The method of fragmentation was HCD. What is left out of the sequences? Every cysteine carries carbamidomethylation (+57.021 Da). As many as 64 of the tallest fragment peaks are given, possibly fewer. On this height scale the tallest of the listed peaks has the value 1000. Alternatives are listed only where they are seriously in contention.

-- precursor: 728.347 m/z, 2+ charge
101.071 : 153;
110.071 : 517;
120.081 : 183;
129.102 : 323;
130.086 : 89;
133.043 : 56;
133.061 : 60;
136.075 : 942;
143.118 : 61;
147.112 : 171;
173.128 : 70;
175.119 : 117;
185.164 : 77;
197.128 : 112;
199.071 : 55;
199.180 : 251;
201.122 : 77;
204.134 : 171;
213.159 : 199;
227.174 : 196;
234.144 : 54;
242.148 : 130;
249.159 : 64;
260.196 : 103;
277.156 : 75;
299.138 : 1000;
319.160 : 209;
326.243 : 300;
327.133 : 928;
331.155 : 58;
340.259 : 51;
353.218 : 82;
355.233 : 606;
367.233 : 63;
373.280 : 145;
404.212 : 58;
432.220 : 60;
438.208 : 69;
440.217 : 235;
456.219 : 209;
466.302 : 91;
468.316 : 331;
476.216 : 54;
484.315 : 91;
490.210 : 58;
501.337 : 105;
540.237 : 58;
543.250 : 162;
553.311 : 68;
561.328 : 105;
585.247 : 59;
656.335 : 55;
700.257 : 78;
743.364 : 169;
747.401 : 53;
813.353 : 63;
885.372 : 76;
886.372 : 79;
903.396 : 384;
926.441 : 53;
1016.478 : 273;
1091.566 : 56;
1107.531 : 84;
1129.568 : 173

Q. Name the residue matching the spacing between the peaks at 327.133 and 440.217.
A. The gap equals 113.084 and corresponds to leucine or isoleucine (L/I), which has a residue mass of 113.084.

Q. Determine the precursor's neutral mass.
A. 1454.679 Da, which is the difference m/z − 1.00728 multiplied by 2.

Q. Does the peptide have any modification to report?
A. Yes, this peptide has deamidation on N10.

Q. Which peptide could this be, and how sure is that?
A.
1. YYLICSLSHN[Deamidated]GK [99%]

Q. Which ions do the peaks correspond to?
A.
| m/z | ion |
|---|---|
| 110.07 | H immonium |
| 129.10 | y1-H2O |
| 130.09 | y1-NH3 |
| 133.04 | C(cam) immonium |
| 136.08 | Y immonium |
| 147.11 | y1 |
| 173.13 | SL-CO internal |
| 199.18 | LI-CO internal |
| 201.12 | SL internal |
| 204.13 | y2 |
| 227.17 | LI internal |
| 249.16 | YL-CO internal |
| 277.16 | YL internal |
| 299.14 | a2 |
| 319.16 | y3 |
| 327.13 | b2 |
| 438.21 | y4-H2O |
| 440.22 | b3 |
| 456.22 | y4 |
| 543.25 | y5 |
| 656.34 | y6 |
| 743.36 | y7 |
| 886.37 | y8-NH3 |
| 903.40 | y8 |
| 1016.48 | y9 |
| 1129.57 | y10 |

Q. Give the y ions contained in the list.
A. y1, y2, y3, y4, y5, y6, y7, y8, y9 and y10.

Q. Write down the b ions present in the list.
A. b2 and b3.